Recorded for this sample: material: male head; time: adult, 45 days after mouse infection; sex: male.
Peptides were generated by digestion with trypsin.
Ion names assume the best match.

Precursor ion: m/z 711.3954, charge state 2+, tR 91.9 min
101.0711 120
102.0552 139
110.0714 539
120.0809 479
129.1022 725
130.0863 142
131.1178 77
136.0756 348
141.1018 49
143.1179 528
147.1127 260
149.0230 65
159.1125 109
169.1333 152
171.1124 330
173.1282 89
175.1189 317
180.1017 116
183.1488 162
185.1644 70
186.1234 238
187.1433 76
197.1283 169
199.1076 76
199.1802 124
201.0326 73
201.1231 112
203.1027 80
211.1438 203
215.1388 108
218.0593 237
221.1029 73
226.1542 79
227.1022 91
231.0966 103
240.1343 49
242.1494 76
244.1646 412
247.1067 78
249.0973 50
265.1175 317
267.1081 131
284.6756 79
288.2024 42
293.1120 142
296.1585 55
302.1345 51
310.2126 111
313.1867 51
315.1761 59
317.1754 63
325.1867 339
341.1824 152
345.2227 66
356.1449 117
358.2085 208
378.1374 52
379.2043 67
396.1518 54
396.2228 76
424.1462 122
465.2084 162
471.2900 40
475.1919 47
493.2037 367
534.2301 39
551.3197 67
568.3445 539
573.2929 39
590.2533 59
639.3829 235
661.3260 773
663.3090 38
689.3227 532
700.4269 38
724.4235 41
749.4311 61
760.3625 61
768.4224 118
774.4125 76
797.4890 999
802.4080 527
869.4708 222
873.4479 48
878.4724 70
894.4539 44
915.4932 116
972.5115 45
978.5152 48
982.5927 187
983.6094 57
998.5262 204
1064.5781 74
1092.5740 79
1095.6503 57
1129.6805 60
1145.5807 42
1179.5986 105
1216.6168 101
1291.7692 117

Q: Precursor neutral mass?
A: M = (m/z − 1.00728) × 2 = 1420.776 Da.

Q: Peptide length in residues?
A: The peptide has 12 residues.

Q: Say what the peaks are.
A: 175.1189 y1 +R, 345.2227 y3 +AV, 700.4269 y6 +LIE, 797.4890 y7 +P, 982.5927 y9 +GK, 1129.6805 y10 +F, 293.1120 b2 +EY, 102.0552 a1, 265.1175 a2, 120.0809 F immonium, 136.0756 Y immonium

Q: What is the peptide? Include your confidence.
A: EYFGKPLIEAVR
Estimated probability: 98%

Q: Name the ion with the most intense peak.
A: mz=797.4890; ion=y7; description=the last 7 residues (PLIEAVR), charge 1+

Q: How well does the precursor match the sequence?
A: Theoretical m/z = 711.3930, thus error = +3.4 ppm.

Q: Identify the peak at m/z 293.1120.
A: The m/z 293.1120 peak is b2, meaning the first 2 residues (EY), charge 1+.